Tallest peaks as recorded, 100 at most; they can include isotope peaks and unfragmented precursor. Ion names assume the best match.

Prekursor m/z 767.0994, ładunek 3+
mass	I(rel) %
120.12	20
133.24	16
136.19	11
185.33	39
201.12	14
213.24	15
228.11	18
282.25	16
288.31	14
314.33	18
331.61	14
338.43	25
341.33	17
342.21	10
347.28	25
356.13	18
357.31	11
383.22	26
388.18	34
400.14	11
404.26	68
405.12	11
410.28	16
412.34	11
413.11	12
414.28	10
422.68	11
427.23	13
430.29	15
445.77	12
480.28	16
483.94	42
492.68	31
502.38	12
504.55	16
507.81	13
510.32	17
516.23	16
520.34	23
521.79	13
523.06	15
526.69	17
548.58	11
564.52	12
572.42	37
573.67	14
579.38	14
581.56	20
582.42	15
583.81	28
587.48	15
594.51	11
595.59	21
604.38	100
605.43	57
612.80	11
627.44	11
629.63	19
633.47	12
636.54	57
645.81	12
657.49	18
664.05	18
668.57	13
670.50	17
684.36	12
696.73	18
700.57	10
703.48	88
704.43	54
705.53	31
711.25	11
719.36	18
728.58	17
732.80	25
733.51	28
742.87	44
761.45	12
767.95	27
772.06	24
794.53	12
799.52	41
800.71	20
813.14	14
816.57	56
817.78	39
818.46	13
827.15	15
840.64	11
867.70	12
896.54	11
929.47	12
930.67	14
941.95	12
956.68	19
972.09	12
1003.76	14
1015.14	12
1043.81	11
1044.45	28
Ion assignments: 347.28 (y3) | 404.26 (y4) | 604.38 (y6) | 703.48 (y7) | 816.57 (y8) | 213.24 (b2) | 314.33 (b3) | 657.49 (b8) | 799.52 (b10) | 492.68 (b12^2+) | 572.42 (b13^2+) | 742.87 (b16^2+) | 185.33 (a2) | 405.12 (y4 isotope) | 800.71 (b10 isotope)
Call: IVTSGAGAAALAC(cam)LNLLVSLGATR, 99%
Elemental formula: C99H175N29O31S | Theoretical neutral mass: 2298.2730 Da | Share of listed intensity explained: 29%

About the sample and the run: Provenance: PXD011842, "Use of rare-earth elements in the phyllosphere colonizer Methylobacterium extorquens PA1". Sample: Methylorubrum extorquens PA1. The sample: strain: PA1; material: bacterial cells. Proteins were cut into peptides with trypsin. The measurements used Orbitrap Fusion as the mass spectrometer and HCD for fragmentation. Fragment masses are of low resolution, good to about 0.5 m/z.